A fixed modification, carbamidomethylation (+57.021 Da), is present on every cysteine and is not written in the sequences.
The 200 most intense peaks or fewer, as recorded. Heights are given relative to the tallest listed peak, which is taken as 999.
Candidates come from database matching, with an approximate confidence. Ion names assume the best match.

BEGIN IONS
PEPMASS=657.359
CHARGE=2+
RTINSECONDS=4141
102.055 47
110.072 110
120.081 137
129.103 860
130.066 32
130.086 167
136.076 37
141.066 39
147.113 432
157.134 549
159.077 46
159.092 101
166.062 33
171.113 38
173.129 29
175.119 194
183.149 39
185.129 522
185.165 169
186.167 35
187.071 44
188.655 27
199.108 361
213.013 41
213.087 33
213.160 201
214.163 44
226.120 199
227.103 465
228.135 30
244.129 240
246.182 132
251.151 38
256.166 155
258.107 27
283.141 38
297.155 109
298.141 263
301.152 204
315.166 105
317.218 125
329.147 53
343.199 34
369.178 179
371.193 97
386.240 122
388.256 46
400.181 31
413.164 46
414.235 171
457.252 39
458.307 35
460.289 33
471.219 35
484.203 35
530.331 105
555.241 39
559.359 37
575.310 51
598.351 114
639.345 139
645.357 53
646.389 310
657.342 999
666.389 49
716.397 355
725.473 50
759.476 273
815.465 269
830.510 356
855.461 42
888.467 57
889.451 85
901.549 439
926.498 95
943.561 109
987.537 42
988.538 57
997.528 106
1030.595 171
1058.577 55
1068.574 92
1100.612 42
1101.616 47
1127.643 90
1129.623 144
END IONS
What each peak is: 175.119 [y1], 458.307 [y4], 559.359 [y5], 646.389 [y6], 759.476 [y7], 830.510 [y8], 901.549 [y9], 1030.595 [y10], 1127.643 [y11], 187.071 [b2], 413.164 [b4], 484.203 [b5], 555.241 [b6], 1068.574 [b11], 159.077 [a2], 102.055 [imm E]
Likeliest peptide: ADPEAALSTIVAR (99%)
Intensity explained: 18%
Backbone bonds with an ion: 10 of 12
Measured neutral mass: 1312.703 Da
Order taken from the database: A1-D2, I10-V11

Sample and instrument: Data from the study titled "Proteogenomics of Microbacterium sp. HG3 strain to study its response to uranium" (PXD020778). This sample is of Microbacterium sp. origin. Conditions of this sample: strain: HG3. The protease used was trypsin. The mass spectrometer used for acquisition was Q Exactive HF.